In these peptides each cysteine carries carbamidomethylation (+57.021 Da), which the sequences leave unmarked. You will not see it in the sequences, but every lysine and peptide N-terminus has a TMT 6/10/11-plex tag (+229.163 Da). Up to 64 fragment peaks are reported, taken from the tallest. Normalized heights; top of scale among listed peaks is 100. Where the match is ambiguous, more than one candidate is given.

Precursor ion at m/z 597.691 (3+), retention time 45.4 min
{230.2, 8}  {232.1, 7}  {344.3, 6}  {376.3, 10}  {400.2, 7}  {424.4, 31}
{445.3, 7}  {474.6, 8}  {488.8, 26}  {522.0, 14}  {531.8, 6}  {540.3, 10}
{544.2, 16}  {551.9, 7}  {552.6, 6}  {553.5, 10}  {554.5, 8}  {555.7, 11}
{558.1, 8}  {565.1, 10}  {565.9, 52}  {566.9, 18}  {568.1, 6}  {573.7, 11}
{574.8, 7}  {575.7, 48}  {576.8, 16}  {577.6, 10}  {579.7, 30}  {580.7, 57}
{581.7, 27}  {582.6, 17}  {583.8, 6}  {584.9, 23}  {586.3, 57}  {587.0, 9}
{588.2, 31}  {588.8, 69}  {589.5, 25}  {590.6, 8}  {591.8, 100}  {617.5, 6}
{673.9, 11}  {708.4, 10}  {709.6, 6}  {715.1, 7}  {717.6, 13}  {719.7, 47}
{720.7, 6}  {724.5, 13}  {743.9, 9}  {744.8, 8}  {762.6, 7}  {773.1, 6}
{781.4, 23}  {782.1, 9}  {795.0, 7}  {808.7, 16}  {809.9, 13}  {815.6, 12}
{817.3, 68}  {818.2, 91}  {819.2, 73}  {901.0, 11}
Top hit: NTLQEENKK
Conf.: high, 99%
Could also be: nothing close
Elemental formula: C69[13C]12H138N17[15N]3O24
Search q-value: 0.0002
From protein: DNA endonuclease RBBP8 (RBBP8, Q99708)
Position in protein: 125-133
Stretches of unproven order: N7-K8
Matched peaks: 344.3 = b1; 376.3 = y1; 424.4 = y3²⁺; 445.3 = b2; 488.8 = y4²⁺; 540.3 = b3-H2O; 553.5 = y5²⁺; 591.8 = p-H2O³⁺; 617.5 = y6²⁺; 673.9 = y7²⁺; 708.4 = b8²⁺; 724.5 = y8²⁺; 815.6 = b5

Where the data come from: This sample is of Homo sapiens origin. Cleavage enzyme: trypsin. Fragment spectra were generated by CID and measured on Orbitrap Fusion Lumos. Expect fragment mass errors of up to 0.5 m/z.